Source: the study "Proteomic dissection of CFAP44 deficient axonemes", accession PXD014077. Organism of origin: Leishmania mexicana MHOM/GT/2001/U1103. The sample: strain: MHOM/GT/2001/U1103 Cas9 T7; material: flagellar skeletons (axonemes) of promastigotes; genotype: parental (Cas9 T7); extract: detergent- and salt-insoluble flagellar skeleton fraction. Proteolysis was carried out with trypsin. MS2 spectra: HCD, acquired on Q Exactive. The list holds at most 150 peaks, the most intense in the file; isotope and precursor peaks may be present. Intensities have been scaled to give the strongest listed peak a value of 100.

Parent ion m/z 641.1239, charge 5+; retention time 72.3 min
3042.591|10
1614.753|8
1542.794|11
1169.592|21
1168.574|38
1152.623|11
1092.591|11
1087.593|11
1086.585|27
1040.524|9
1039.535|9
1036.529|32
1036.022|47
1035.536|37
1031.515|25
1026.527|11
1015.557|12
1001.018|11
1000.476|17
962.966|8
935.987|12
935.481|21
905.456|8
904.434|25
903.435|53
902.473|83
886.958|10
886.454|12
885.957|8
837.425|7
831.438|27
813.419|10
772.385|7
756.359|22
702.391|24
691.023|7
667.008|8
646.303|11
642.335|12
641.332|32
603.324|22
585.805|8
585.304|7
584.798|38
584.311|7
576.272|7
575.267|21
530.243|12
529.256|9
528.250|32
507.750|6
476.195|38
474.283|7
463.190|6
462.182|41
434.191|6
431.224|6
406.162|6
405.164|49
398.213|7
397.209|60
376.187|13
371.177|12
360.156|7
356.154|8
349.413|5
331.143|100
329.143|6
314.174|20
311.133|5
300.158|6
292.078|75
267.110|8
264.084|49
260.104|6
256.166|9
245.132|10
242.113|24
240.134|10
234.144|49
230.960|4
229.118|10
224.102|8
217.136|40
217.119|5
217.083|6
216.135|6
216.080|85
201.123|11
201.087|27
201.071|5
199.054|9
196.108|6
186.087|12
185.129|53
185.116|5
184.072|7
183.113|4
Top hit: AVC[Carbamidomethyl]MIANSTAIAEVFARIDHKFDLMYSK, 0.99
Elemental formula: C142H225N37O41S3
Theoretical neutral mass: 3200.5821 Da
Error: +0.3 ppm
Explained intensity: 43%
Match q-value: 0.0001
Identified fragments: {"234.144": "y2+", "397.209": "y3+", "528.250": "y4+", "756.359": "y6+", "903.435": "y7+", "1031.515": "y8+", "1168.574": "y9+", "584.798": "y9++", "885.957": "y14++", "935.481": "y15++", "667.008": "y16+++", "1035.536": "y17++", "331.143": "b3+", "462.182": "b4+", "575.267": "b5+", "646.303": "b6+", "216.135": "y2-H2O+", "217.119": "y2-NH3+", "507.750": "y8-NH3++", "1026.527": "y17-H2O++", "1169.592": "y20-NH3++", "434.191": "a4+", "256.166": "AIA internal", "360.156": "DLM internal", "376.187": "EVF internal", "405.164": "C[Carbamidomethyl]MI internal", "474.283": "VFAR internal", "398.213": "y3+ isotope", "463.190": "b4+ isotope", "529.256": "y4+ isotope", "576.272": "b5+ isotope", "585.304": "y9++ isotope", "585.805": "y9++ 2nd isotope", "886.454": "y14++ isotope", "886.958": "y14++ 2nd isotope", "904.434": "y7+ isotope", "935.987": "y15++ isotope"}